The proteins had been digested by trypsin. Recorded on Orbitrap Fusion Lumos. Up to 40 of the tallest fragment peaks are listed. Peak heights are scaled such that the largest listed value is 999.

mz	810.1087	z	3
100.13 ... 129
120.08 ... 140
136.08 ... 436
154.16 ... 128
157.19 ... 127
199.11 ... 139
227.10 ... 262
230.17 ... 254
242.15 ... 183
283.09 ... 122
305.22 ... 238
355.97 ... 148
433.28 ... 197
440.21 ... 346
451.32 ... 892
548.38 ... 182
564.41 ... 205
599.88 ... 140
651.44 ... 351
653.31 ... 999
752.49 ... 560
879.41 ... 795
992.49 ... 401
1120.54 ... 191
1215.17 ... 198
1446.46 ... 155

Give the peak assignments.
199.11 PE-CO internal
227.10 PE internal
242.15 LQ internal
305.22 intact tag
451.32 y1+
564.41 y2+
651.44 y3+
653.31 b3+
752.49 y4+
879.41 b5+
992.49 b6+
1120.54 b7+

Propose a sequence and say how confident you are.
* [+304.2071]-MGC[+57.0215]PELQIGEASVTSLK[+304.2071] (firm)

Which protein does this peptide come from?
Transmembrane protein 209 (Tmem209, Q8BRG8), residues 365 to 381.

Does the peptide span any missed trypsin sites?
Zero missed sites.